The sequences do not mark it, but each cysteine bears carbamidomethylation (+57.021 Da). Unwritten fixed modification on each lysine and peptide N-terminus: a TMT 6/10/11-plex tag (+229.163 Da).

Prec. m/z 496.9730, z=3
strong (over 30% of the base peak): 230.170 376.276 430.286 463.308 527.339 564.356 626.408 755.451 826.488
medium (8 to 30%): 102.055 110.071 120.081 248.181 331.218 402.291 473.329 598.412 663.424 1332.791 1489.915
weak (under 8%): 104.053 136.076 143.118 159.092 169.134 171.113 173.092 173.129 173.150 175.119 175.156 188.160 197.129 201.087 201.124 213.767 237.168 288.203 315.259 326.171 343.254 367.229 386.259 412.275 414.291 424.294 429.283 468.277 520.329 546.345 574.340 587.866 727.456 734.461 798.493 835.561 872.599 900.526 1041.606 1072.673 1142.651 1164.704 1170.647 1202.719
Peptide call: TVPVEAVTSK 99%
Formula: C61[13C]8H119N13[15N]2O20; Calculated monoisotopic mass: 1487.8965 Da; Mass error: +0.5 ppm; Explained intensity: 75%; Precursor neutral mass: 1487.897 Da
Peak annotations:
376.276 y_1
463.308 y_2
564.356 y_3
663.424 y_4
734.461 y_5
331.218 b_1
430.286 b_2
527.339 b_3
626.408 b_4
755.451 b_5
826.488 b_6
546.345 y_3-H2O
1041.606 y_8-H2O
412.275 b_2-H2O
402.291 a_2
598.412 a_4
727.456 a_5
798.493 a_6
143.118 int AV-CO
169.134 int VP-CO
171.113 int AV
173.092 int EA-CO
173.129 int VT-CO
197.129 int VP
201.087 int EA
201.124 int VT
326.171 int PVE
102.055 imm. E
230.170 tag ion

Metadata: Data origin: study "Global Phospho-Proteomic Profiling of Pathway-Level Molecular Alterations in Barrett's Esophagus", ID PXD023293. Sample: Homo sapiens. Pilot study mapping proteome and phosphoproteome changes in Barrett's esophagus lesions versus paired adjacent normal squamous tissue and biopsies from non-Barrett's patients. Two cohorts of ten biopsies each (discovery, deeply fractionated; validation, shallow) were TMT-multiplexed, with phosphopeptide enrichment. Conditions of this sample: material: esophageal biopsy; multiplexed: Barrett's esophagus, paired adjacent normal and non-Barrett's control biopsies. Proteolysis was carried out with trypsin. The measurements were made on Q Exactive HF-X. Peaks come from MaxQuant's processed lists, in which most multiply charged fragments are given as 1+.